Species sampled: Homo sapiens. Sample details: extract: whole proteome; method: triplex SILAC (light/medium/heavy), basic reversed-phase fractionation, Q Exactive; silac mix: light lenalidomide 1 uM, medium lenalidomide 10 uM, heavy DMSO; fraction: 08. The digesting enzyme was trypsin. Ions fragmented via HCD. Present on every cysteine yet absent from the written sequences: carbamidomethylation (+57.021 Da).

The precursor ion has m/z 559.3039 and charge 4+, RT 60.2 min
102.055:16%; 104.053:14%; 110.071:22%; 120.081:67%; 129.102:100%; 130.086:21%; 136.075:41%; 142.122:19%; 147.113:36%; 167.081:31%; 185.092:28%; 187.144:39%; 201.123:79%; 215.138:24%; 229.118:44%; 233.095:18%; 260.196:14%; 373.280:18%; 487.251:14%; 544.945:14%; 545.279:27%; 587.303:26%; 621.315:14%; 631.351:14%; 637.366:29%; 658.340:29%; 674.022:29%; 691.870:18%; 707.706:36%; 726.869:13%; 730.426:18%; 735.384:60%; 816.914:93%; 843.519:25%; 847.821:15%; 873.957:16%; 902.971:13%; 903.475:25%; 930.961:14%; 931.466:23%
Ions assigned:
m/z 102.06: Imm-E
m/z 129.10: y1-H2O+
m/z 130.09: y1-NH3+
m/z 147.11: y1+
m/z 187.14: y3++
m/z 215.14: b2+
m/z 260.20: y2+
m/z 373.28: y3+
m/z 545.28: b14+++
m/z 621.32: b16+++
m/z 637.37: y11++
m/z 674.02: y17+++
m/z 707.71: y18+++
m/z 730.43: y6+
m/z 843.52: y7+
m/z 873.96: b15++
m/z 902.97: y15++
m/z 903.48: y15++ iso1
m/z 931.47: b16++
Top candidate: LTSKEECLSSQKLEIDLLK, firm
Mods: only the fixed ones
Formula: C96H168N24O34S
Theoretical neutral mass: 2233.1875 Da
Precursor error: -0.5 ppm
Backbone bonds with an ion: 11 of 18
Protein: Centromere protein F (CENPF, P49454)
Location: 2732-2750
Stretches of unproven order: S3-K4, E5-L8, S9-K12